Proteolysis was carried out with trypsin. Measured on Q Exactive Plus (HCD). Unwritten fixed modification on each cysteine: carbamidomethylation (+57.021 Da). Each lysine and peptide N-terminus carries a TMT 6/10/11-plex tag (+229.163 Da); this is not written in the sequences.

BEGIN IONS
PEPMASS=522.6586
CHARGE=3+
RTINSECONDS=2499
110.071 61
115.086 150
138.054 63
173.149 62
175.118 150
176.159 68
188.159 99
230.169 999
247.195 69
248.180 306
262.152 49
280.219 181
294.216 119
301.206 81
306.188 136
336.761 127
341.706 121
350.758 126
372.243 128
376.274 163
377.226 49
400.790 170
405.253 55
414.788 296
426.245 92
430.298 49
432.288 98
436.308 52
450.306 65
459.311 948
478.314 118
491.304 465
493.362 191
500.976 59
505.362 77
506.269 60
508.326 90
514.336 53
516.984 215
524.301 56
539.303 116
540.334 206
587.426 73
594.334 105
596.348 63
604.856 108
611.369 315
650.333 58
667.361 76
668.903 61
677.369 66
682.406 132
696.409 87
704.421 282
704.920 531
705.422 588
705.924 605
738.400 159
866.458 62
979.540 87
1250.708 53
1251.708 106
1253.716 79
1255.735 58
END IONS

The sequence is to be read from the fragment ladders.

Precursor m/z 522.6586, charge 3+, neutral mass 1564.954 Da.

From the C-terminus, the y series, with water plus one proton (19.018) as its origin:
y1 376.274: +357.256 = K(+229.16)
y2 539.303: +163.029 = M(+31.99)
y3 667.361: +128.058 = Q
y4 738.400: +71.039 = A
y5 866.458: +128.058 = Q
y6 979.540: +113.082 = L/I
Step from the final y ion to the whole peptide (MH+): 586.42 = K(+229.16) with the terminal +229.16

The spectrum matches KLQAQM(+31.99)K, whose calculated mass is 1564.958 Da. The steps do not tell L from I, so the letters chosen there are not shown by the ladders.

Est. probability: 90%
Explained peaks:
whole tag	230.169
b1(2+)	294.216
b2(2+)	350.758
y1	376.274
b3(2+)	414.788
b4(2+)	450.306
b5(2+)	514.336
precursor-17(3+)	516.984
y2	539.303
b1	587.426
y3-17	650.333
y3	667.361
y4	738.400
y5	866.458
y6	979.540